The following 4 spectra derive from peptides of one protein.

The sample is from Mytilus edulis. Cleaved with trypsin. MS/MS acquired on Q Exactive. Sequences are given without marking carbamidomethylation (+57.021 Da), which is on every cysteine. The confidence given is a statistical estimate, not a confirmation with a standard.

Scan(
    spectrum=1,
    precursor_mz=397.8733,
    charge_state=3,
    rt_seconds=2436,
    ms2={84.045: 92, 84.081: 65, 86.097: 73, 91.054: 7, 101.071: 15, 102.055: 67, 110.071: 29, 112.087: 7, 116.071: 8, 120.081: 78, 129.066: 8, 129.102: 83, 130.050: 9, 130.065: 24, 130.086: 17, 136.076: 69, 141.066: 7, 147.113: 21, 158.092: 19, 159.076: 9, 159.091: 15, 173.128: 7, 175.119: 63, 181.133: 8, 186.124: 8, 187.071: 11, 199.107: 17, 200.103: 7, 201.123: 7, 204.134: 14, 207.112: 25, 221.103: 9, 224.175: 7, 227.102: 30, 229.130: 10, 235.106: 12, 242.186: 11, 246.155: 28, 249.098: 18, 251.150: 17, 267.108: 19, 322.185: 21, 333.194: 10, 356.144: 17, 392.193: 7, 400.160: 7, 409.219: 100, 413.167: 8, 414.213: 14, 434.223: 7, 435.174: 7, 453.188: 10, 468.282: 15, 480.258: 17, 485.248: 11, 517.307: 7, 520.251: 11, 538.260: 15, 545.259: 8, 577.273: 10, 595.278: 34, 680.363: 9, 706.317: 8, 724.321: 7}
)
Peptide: KLPEEGESFR, 0.99
Labelled peaks:
175.12  y_1 +R
322.19  y_2 +F
409.22  y_3 +S
538.26  y_4 +E
595.28  y_5 +G
724.32  y_6 +E
242.19  b_2 +KL
468.28  b_4 +PE
392.19  b_7^2 +EGE
158.09  y_1-17
520.25  y_4-18
577.27  y_5-18
706.32  y_6-18
224.18  b_2-18
356.14  int. PEE
413.17  int. PEEG
84.05  immonium E-18
84.08  immonium K-17
86.10  immonium L/I
102.06  immonium E
112.09  immonium R-17
120.08  immonium F

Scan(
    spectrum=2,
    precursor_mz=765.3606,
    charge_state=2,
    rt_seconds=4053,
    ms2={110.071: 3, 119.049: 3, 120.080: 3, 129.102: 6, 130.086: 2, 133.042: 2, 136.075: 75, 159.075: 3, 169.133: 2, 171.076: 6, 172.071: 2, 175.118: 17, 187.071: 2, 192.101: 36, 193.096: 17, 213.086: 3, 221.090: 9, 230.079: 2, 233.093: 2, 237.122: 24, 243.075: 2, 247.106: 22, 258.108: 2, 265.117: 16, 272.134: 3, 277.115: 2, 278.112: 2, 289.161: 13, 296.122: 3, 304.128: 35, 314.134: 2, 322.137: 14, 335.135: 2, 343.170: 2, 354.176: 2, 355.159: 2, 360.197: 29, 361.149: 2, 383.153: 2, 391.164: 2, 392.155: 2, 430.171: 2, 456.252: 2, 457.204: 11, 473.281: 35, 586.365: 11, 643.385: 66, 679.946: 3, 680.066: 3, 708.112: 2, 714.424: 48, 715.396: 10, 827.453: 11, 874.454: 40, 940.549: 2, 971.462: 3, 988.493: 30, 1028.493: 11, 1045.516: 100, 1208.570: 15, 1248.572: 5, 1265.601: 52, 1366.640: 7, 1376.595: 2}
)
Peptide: YTGYGNCAGLLANR, 0.99
Labelled peaks:
175.12  y_1 +R
289.16  y_2 +N
360.20  y_3 +A
473.28  y_4 +L
586.37  y_5 +L
643.39  y_6 +G
714.42  y_7 +A
874.45  y_8 +C
988.49  y_9 +N
1045.52  y_10 +G
1208.57  y_11 +Y
1265.60  y_12 +G
1366.64  y_13 +T
265.12  b_2 +YT
322.14  b_3 +G
272.13  y_2-17
343.17  y_3-17
456.25  y_4-17
971.46  y_9-17
1028.49  y_10-17
1248.57  y_12-17
247.11  b_2-18
304.13  b_3-18
237.12  a_2
159.08  int. TG
172.07  int. GN
193.10  int. GY-28
221.09  int. GY
278.11  int. GYG
335.14  int. YGN
392.16  int. GYGN
133.04  immonium C(cam)
136.08  immonium Y

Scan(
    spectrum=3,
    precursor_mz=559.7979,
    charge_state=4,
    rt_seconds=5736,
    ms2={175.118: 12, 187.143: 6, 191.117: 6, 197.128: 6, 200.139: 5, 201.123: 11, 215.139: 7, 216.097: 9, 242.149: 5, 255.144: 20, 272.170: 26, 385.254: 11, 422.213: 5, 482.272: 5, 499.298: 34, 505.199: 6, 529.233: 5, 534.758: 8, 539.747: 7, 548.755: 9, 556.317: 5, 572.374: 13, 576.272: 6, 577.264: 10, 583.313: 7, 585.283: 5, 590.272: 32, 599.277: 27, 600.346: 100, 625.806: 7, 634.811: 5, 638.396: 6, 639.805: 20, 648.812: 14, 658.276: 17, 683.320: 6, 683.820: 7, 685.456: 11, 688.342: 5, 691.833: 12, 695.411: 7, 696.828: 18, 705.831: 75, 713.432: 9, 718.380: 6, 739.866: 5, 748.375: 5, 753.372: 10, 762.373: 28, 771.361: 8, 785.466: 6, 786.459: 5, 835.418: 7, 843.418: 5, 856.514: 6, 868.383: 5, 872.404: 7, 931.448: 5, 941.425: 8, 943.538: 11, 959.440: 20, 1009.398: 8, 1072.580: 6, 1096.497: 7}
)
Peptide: DRQEELTSHTVNLLTNIPR, 0.99
Labelled peaks:
175.12  y_1 +R
272.17  y_2 +P
385.25  y_3 +I
499.30  y_4 +N
600.35  y_5 +T
713.43  y_6 +L
529.23  b_4
658.28  b_5 +E
771.36  b_6 +L
872.40  b_7 +T
959.44  b_8 +S
1096.50  b_9 +H
548.76  b_9^2
599.28  b_10^2 +T
648.81  b_11^2 +V
705.83  b_12^2 +N
762.37  b_13^2 +L
255.14  y_2-17
482.27  y_4-17
583.31  y_5-17
695.41  y_6-18
941.43  b_8-18
539.75  b_9-18^2
590.27  b_10-18^2
639.81  b_11-18^2
696.83  b_12-18^2
753.37  b_13-18^2
931.45  a_8
187.14  int. LT-28
197.13  int. LT-18
201.12  int. TV
215.14  int. LT
216.10  int. TN

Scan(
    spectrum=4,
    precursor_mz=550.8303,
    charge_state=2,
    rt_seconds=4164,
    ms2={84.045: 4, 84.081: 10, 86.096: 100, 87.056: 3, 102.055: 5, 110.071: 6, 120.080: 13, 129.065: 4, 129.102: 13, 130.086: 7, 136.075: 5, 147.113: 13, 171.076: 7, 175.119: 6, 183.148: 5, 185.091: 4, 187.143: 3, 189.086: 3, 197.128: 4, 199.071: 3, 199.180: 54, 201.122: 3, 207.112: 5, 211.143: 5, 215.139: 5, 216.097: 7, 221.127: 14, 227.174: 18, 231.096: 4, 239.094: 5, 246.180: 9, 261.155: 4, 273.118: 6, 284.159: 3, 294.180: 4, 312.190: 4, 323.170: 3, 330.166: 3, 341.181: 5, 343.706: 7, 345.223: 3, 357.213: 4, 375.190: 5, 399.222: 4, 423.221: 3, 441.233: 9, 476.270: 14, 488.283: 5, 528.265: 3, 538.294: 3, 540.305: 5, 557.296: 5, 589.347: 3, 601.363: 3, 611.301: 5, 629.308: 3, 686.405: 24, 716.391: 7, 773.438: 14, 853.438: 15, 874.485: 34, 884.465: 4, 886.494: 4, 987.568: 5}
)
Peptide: LLTSPITEVK, 0.99
Labelled peaks:
147.11  y_1 +K
246.18  y_2 +V
476.27  y_4 +TE
686.41  y_6 +PI
343.71  y_6^2
773.44  y_7 +S
874.49  y_8 +T
987.57  y_9 +L
227.17  b_2 +LL
129.10  y_1-18
130.09  y_1-17
357.21  y_3-18
199.18  a_2
171.08  int. TS-18
183.15  int. PI-28
185.09  int. SP
187.14  int. LT-28
189.09  int. TS
197.13  int. LT-18
211.14  int. PI
215.14  int. LT
231.10  int. TE
294.18  int. PIT-18
312.19  int. PIT
330.17  int. TEV
399.22  int. LTSP
441.23  int. PITE
84.05  immonium E-18
84.08  immonium K-17
86.10  immonium L/I
102.06  immonium E

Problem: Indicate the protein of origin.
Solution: Synembryn-A (MEDL_45768, A0A8S3TNJ0).

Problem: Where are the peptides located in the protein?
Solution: DRQEELTSHTVNLLTNIPR (273-291), KLPEEGESFR (381-390), LLTSPITEVK (396-405), YTGYGNCAGLLANR (426-439).

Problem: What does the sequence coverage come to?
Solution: 53 of 549 residues (10%).